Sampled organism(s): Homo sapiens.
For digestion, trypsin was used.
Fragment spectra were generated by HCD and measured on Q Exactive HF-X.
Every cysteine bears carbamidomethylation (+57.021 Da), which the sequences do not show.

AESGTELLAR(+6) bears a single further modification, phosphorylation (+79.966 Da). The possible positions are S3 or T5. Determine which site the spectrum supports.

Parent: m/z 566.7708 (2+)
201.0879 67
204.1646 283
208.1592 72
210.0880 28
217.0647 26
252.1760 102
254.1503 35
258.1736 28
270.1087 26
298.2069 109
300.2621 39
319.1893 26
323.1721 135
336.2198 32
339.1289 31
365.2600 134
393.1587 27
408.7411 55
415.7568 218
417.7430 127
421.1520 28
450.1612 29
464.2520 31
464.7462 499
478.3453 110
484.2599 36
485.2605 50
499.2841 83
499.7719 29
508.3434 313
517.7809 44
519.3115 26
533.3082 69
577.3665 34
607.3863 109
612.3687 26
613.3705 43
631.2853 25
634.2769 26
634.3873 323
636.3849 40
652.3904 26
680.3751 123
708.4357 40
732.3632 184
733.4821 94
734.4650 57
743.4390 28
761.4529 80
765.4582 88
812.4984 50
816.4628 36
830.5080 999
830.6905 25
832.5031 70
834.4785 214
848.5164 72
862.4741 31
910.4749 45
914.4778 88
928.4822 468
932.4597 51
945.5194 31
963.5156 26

Ion evidence (y6 at 708.4357 and y7 at 765.4582) fits S3, not T5. The site turns out to be S3: AES(ph)GTELLAR(+6).

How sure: almost certain
Identified fragments: 252.1760 y2 +AR(+6) | 365.2600 y3 +L | 478.3453 y4 +L | 607.3863 y5 +E | 708.4357 y6 +T | 765.4582 y7 +G | 932.4597 y8 +S(ph) | 201.0879 b2 +AE | 834.4785 y8-H3PO4 | 417.7430 y8-H3PO4²⁺ | 963.5156 y9-H3PO4 | 270.1087 b3-H3PO4 | 517.7809 precursor-H3PO4²⁺